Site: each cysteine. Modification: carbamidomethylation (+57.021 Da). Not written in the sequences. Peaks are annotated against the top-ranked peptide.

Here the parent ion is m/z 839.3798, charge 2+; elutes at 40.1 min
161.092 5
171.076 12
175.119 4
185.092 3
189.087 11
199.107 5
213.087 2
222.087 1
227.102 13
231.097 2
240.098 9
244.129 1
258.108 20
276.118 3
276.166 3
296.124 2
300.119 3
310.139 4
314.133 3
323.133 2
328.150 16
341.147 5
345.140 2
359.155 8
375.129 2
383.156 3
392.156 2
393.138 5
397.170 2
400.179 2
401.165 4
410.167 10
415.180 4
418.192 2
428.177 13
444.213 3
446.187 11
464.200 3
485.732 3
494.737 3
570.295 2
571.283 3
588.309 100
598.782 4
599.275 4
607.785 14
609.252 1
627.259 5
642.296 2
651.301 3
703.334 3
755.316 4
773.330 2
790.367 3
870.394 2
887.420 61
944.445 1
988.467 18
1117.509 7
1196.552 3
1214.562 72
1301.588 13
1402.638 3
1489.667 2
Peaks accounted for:
y1 +R	175.119
y2 +T	276.166
y5 +PSQ	588.309
y6 +D	703.334
y7 +S	790.367
y8 +P	887.420
y8(2+)	444.213
y9 +T	988.467
y9(2+)	494.737
y10 +E	1117.509
y11 +P	1214.562
y11(2+)	607.785
y12 +S	1301.588
y12(2+)	651.301
y13 +T	1402.638
y14 +S	1489.667
b2 +TS	189.087
b3 +S	276.118
b5 +TS	464.200
y5-18	570.295
y5-17	571.283
y9-18(2+)	485.732
y11-18	1196.552
y11-18(2+)	598.782
y11-17(2+)	599.275
y12-18(2+)	642.296
b2-18	171.076
b3-18	258.108
b4-18	359.155
b5-18	446.187
b8-18	773.330
a2	161.092
SP internal	185.092
TP internal	199.107
DP internal	213.087
PE internal	227.102
ET internal	231.097
SPE-18 internal	296.124
PSD internal	300.119
PET-18 internal	310.139
SPE internal	314.133
PET internal	328.150
PSDP internal	397.170
TPSD internal	401.165
TSPE internal	415.180
DPSQ internal	428.177
PETPSD internal	627.259
Peptide matches:
- TSSTSPETPSDPSQTR | 99%
Molecular formula: C66H108N20O31 | Calculated mass: 1676.7489 Da | Error: -2.3 ppm | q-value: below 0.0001 | Source protein: Uridylate kinase (pyrH, Q5LSV4) | Location: 2-17 | Taxon: Ruegeria pomeroyi

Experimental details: Species in the dataset: Alteromonas macleodii and Ruegeria pomeroyi DSS-3. The sample: strain: DSS-3; material: cells; medium: acetate. Proteins were digested with trypsin. The instrument used was Orbitrap Fusion.